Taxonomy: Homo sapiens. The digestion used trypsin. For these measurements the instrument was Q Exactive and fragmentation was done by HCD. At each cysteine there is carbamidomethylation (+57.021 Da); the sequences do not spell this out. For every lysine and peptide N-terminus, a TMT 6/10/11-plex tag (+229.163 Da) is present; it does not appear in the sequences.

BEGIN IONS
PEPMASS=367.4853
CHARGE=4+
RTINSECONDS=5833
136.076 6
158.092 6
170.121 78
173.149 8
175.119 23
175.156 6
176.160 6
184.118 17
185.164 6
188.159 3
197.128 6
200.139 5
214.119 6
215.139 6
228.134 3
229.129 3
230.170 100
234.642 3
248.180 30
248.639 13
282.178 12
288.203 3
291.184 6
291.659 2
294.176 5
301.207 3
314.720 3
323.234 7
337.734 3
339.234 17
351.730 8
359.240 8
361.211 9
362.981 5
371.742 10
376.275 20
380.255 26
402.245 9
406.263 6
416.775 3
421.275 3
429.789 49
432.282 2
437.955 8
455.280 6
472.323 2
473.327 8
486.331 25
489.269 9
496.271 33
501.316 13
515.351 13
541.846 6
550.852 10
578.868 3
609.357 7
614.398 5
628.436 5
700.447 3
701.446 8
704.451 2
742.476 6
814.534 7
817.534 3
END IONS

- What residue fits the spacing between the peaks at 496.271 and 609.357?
  The difference is 113.086, which corresponds to leucine or isoleucine (L/I), residue mass 113.084.

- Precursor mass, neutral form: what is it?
  (m/z − 1.00728) × 4 = 1465.912 Da.

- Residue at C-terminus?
  Lysine (K).

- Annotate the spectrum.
  376.275 = y1; 323.234 = y3²⁺; 380.255 = y4²⁺; 429.789 = y5²⁺; 486.331 = y6²⁺; 550.852 = y7²⁺; 184.118 = b1²⁺; 496.271 = b2; 248.639 = b2²⁺; 609.357 = b3; 515.351 = y2-NH3; 628.436 = y3-NH3; 314.720 = y3-NH3²⁺; 742.476 = y4-NH3; 371.742 = y4-NH3²⁺; 421.275 = y5-NH3²⁺; 541.846 = y7-H2O²⁺; 339.234 = a1; 362.981 = precursor-H2O⁴⁺; 230.170 = cleaved tag

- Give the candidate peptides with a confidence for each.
    HELVNIRK (confidence 99%)

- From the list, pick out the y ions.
  y1, y3, y4, y5, y6 and y7.

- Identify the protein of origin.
  Tudor domain-containing protein 7 (TDRD7, Q8NHU6), residues 997 to 1004.

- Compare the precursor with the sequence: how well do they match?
  The calculated m/z equals 367.4856; accordingly, the error equals -0.9 ppm.